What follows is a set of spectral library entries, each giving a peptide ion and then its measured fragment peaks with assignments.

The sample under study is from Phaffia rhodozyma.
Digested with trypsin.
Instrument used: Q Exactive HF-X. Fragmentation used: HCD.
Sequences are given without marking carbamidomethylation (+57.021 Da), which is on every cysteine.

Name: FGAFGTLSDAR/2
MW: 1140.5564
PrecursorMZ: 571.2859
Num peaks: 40
110.071 28
119.082 11
120.081 100 imm F
129.102 24
130.086 8
136.076 30
147.113 10
155.081 9
157.134 15
165.102 11
173.092 7
175.119 20 y1
177.103 11 a2
179.081 7
185.128 7
191.118 10
193.134 9
205.097 69 b2
207.076 6
221.128 9
231.113 7
235.144 14
246.156 45 y2
262.086 8
263.139 9
276.134 50 b3
411.234 10
448.215 14 y4
457.219 6
561.300 14 y5
662.346 16 y6
684.402 9
701.356 8 y7-H2O
719.367 71 y7
798.389 10
866.438 35 y8
878.383 14
880.454 10
937.474 11 y9
994.493 15 y10
ID confidence: 99%

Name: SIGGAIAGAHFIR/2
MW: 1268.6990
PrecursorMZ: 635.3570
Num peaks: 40
110.072 8 imm H
115.087 8
120.081 14 imm F
129.102 11
136.076 13
143.081 15
161.092 18
171.112 10
173.128 51 a2
175.119 14 y1
201.124 14 b2
235.108 11
239.114 9
263.103 16
352.198 10
368.192 13 b5-H2O
372.224 24
435.204 47
484.738 71
520.256 31
535.299 16 y11 2+
542.327 7
570.270 8
572.331 8 y4
609.335 15 b8-H2O
700.389 32 y6
722.419 10
737.380 9
738.360 45
752.402 7
771.426 51 y7
774.326 14
823.440 13
869.400 100
884.509 21 y8
894.479 15
959.439 8
968.468 16
1039.503 8
1069.591 40 y11
ID confidence: 99%

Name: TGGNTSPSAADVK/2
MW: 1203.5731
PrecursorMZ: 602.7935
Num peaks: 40
129.102 7 y1-H2O
147.113 7 y1
159.076 3 b2
171.076 5
175.119 7
181.061 18
188.103 5 a3
198.087 5 b3-H2O
199.071 12
201.087 6
216.098 77 b3
234.145 19
242.113 12
246.181 4 y2
263.106 5
270.108 5
270.181 36
287.135 23
289.162 5
333.213 19
357.140 9
357.213 4
369.250 7
402.244 4
417.180 30
432.172 46
442.193 3
446.297 7
456.280 5
474.282 5
489.278 24
550.751 6
687.368 11 y7
719.332 22
774.400 6 y8
790.369 47
901.398 7
919.411 38
990.449 100
1101.483 6
ID confidence: 99%

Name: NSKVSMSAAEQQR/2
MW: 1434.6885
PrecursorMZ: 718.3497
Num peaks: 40
129.102 4
141.054 5
173.044 3
175.119 34 y1
179.591 16
179.602 15
183.149 3
187.108 9
211.144 6
229.093 5
233.095 4
244.129 5
271.140 10
325.223 6
330.177 7 b3
334.143 4
368.229 75
370.208 4
385.256 14
387.170 3
429.245 11 b4
431.236 5 y3
438.235 6
451.266 4
469.277 24
486.303 3
590.286 4
631.314 4 y5
669.291 9
674.365 100
676.370 3
678.329 4
683.351 4
700.380 19
701.365 19
702.352 4 y6
789.383 11 y7
920.425 6 y8
1007.456 27 y9
1106.522 20 y10
ID confidence: 99%